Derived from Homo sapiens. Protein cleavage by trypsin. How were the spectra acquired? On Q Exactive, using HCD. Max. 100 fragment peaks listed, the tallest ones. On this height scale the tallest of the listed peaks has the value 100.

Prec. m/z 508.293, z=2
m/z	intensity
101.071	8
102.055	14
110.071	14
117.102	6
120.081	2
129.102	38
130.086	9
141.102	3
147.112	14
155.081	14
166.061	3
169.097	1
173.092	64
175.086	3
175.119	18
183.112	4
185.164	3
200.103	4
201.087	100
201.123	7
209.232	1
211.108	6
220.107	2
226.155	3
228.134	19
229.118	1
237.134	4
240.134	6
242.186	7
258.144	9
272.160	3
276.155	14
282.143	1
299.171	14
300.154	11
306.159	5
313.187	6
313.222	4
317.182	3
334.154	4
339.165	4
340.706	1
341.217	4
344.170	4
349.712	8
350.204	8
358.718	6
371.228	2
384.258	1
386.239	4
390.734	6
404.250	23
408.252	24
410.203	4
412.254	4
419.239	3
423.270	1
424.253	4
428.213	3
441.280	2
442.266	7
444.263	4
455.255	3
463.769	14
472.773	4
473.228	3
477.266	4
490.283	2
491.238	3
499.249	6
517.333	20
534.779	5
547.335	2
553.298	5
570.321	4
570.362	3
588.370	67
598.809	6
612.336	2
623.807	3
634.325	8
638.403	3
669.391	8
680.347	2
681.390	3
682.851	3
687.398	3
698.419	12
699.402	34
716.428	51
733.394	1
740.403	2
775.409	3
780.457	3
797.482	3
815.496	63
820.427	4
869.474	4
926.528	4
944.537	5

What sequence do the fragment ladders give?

For the precursor at m/z 508.293 in charge state 2+, the neutral mass is 1014.571 Da.

The y ladder begins at 19.018 (water plus a proton) and is read from the C-terminus:
y1 147.112: +128.094 = K
y2 276.155: +129.043 = E
y3 404.250: +128.095 = K
y4 517.333: +113.083 = L/I
y5 588.370: +71.037 = A
y6 716.428: +128.058 = Q
y7 815.496: +99.068 = V
y8 944.537: +129.041 = E
Taking the last y ion from MH+ leaves 71.04 = A

We read the b series from the N-terminus, starting from a proton (1.007):
b2 201.087: +200.080 = possibly A + E (order not shown)
b3 300.154: +99.067 = V
b4 428.213: +128.059 = Q
b5 499.249: +71.036 = A
b6 612.336: +113.087 = L/I
b8 869.474: +257.138 = possibly E + K, or R + T (order not shown)
The whole peptide (MH+ - H2O) lies 128.09 above the last b ion, matching K

With a calculated mass of 1014.571 Da, AEVQALKEK is the matched peptide. Telling L from I takes more than these masses.

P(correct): 0.99
Ion assignments:
101.071,Q immonium
102.055,E immonium
129.102,y1-H2O
130.086,y1-NH3
147.112,y1
173.092,a2
200.103,int QA
201.087,b2
201.123,int EV-CO
211.108,int EV-H2O
228.134,int VQ
229.118,int EV
242.186,int LK
258.144,y2-H2O
272.160,a3
276.155,y2
282.143,b3-H2O
299.171,int VQA
300.154,b3
313.187,int QAL
313.222,int ALK
349.712,y6-H2O²⁺
350.204,y6-NH3²⁺
358.718,y6²⁺
371.228,int LKE
386.239,y3-H2O
404.250,y3
408.252,y7²⁺
410.203,b4-H2O
412.254,int VQAL
428.213,b4
441.280,int QALK
442.266,int ALKE
463.769,y8-H2O²⁺
472.773,y8²⁺
499.249,b5
517.333,y4
570.362,y5-H2O
588.370,y5
612.336,b6
698.419,y6-H2O
699.402,y6-NH3
716.428,y6
797.482,y7-H2O
815.496,y7
869.474,b8
926.528,y8-H2O
944.537,y8